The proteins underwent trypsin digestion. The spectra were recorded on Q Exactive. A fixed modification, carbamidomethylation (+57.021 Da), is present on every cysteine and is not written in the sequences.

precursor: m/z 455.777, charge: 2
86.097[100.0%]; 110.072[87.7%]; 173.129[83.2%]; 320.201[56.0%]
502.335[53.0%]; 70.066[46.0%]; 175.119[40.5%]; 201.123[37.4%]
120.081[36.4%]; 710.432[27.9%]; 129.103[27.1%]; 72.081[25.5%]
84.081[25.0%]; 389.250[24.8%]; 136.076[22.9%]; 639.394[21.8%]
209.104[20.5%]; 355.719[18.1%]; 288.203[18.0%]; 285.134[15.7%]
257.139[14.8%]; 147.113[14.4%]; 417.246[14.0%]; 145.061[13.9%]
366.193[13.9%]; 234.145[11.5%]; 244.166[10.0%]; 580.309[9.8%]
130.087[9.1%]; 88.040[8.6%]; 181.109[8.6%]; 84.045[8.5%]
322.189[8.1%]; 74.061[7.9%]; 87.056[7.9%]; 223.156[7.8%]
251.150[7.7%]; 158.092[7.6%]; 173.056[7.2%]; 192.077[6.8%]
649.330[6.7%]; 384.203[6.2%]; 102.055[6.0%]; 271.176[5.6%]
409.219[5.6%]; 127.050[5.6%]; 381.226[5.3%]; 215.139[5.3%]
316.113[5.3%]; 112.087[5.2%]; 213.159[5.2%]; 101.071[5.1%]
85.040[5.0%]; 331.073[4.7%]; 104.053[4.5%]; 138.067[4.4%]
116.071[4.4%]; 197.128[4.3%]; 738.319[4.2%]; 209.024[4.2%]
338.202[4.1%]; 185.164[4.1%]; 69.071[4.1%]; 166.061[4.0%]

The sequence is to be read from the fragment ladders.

Precursor m/z = 455.777, charge = 2+, neutral mass = 909.539 Da.

y series (read from the C-terminus; start 19.018, water plus a proton):
y1 175.119: +156.101 = R
y2 288.203: +113.084 = L/I
y3 389.250: +101.047 = T
y4 502.335: +113.085 = L/I
y5 639.394: +137.059 = H
y6 710.432: +71.038 = A
From the end of the y ladder to the whole peptide (MH+): 200.11 = a gap that fits L/I + S, or T + V (order open)

The b ladder begins at 1.007 (a proton) and is read from the N-terminus:
b2 201.123: +200.116 = a gap that fits L/I + S, or T + V (order open)
b4 409.219: +208.096 = a gap that fits A + H (order open)

So far the sequence reads {200.116}AHLTLR, with masses in place of the unread parts. L is written for L/I.

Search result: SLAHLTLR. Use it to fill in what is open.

SL weighs 200.116, for the gap of 200.116.
Its calculated mass is 909.540 Da, and the precursor gives 909.539.

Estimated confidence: 0.99
Peak labels: 74.061 Imm-T, 86.097 Imm-L/I, 110.072 Imm-H, 112.087 Imm-R-NH3, 158.092 y1-NH3+, 173.129 a2+, 175.119 y1+, 181.109 internal AH-CO, 197.128 internal LT-H2O, 201.123 b2+, 209.104 internal AH, 215.139 internal LT, 223.156 internal HL-CO, 244.166 a3+, 251.150 internal HL, 271.176 y2-NH3+, 288.203 y2+, 320.201 y5++, 322.189 internal LAH, 355.719 y6++, 381.226 a4+, 389.250 y3+, 409.219 b4+, 502.335 y4+, 639.394 y5+, 710.432 y6+